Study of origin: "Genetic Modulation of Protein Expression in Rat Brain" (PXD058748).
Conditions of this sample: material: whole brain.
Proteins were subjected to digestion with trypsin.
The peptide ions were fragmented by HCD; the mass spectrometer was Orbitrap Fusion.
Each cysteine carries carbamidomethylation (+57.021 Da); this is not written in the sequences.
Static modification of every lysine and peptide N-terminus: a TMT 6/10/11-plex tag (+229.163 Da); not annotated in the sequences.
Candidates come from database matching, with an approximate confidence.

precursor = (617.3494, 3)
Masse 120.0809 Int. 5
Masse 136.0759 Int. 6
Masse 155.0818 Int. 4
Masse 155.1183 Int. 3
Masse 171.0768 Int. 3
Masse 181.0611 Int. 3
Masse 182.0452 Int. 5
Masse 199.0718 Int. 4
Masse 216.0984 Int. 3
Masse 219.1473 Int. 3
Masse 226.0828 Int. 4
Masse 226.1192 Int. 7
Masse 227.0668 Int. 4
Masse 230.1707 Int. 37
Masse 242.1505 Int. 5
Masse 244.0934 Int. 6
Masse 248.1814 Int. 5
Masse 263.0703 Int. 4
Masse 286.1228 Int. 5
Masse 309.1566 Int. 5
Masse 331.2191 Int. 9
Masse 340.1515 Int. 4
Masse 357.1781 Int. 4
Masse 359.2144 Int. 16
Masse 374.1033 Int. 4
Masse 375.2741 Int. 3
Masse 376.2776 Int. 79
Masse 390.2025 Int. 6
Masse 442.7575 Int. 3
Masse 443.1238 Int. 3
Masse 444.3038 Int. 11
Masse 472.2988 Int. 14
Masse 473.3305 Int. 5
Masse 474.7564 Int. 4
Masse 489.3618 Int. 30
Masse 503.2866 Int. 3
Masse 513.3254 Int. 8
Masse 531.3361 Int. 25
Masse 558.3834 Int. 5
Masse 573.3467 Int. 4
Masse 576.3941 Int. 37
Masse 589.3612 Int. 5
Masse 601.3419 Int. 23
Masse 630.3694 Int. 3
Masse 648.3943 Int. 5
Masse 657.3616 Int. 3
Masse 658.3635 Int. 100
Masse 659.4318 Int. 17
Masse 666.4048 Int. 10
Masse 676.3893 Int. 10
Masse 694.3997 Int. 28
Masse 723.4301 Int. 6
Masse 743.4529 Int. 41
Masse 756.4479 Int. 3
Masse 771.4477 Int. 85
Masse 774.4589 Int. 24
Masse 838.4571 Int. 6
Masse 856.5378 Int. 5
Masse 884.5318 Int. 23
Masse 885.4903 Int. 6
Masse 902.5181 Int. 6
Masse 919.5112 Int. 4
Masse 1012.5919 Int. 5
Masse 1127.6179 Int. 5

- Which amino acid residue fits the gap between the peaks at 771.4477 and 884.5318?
  The gap comes to 113.0841. The residue that fits is leucine or isoleucine (L/I), residue mass 113.0841.

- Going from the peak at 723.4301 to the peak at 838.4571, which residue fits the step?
  A residue mass of 115.0269, that of aspartate (D), matches the observed gap of 115.0270.

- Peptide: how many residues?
  It contains 12 residues.

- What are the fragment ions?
  y1 +K at 376.2776, y2 +I at 489.3618, y3 +S at 576.3941, y4 +M[+15.9949] at 723.4301, y5 +D at 838.4571, b1 +E at 359.2144, b2 +L at 472.2988, b3 +E at 601.3419, b4 +G at 658.3635, b5 +L at 771.4477, b6 +L at 884.5318, b7 +Q at 1012.5919, b8 +D at 1127.6179, y3-H2O at 558.3834, y4-CH4SO at 659.4318, y5-CH4SO at 774.4589, y6-CH4SO at 902.5181, y6-H2O++ at 474.7564, a1 at 331.2191, a2 at 444.3038, a3 at 573.3467, a4 at 630.3694, a5 at 743.4529, a6 at 856.5378, QD-CO internal at 216.0984, LQ internal at 242.1505, QD internal at 244.0934, DM[+15.9949] internal at 263.0703, LQD internal at 357.1781, whole tag at 230.1707

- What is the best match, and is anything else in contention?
    ELEGLLQDM[+15.9949]SIK (0.99)

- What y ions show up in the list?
  y1, y2, y3, y4 and y5.